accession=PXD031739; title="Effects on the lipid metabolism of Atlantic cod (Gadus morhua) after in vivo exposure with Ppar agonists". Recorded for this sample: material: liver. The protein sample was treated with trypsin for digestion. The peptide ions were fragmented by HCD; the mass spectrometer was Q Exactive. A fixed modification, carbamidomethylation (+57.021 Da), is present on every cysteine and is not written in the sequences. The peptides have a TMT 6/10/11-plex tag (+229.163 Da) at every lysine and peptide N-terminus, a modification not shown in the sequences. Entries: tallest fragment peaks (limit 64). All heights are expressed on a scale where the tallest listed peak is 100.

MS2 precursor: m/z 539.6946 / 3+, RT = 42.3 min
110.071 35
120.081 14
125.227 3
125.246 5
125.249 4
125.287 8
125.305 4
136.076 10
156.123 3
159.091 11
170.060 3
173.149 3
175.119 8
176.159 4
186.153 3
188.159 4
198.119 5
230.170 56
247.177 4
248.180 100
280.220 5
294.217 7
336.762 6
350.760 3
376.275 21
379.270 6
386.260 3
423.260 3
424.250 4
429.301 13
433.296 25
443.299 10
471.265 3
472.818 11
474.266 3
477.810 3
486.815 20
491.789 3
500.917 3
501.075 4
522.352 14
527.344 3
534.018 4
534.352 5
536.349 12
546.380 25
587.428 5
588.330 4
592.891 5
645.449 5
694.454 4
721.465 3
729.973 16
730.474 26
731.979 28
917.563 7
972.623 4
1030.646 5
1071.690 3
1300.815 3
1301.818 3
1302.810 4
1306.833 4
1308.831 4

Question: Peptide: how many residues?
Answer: A total of 9 residues.

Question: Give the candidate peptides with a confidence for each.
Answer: KIGQSVLGK
Match probability: 99%

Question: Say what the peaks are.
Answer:
ion	m/z
y1	376.28
y2	433.30
y3	546.38
y4	645.45
y7	917.56
y8	1030.65
b1	587.43
b1 2+	294.22
b2 2+	350.76
b3 2+	379.27
b4 2+	443.30
b5	972.62
b5 2+	486.82
b6	1071.69
b6 2+	536.35
b7 2+	592.89
b5-H2O 2+	477.81
b6-H2O 2+	527.34
precursor-NH3 3+	534.02
tag ion	230.17
precursor-NH3 3+ isotope	534.35

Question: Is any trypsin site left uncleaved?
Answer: It contains 1, located after K1.

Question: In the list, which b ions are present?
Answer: b1, b2, b3, b4, b5, b6 and b7.

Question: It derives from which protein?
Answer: Eukaryotic elongation factor 2 kinase (eef2k, A0A8C5CDH3), residues 550 to 558.

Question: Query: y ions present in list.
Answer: y1, y2, y3, y4, y7 and y8.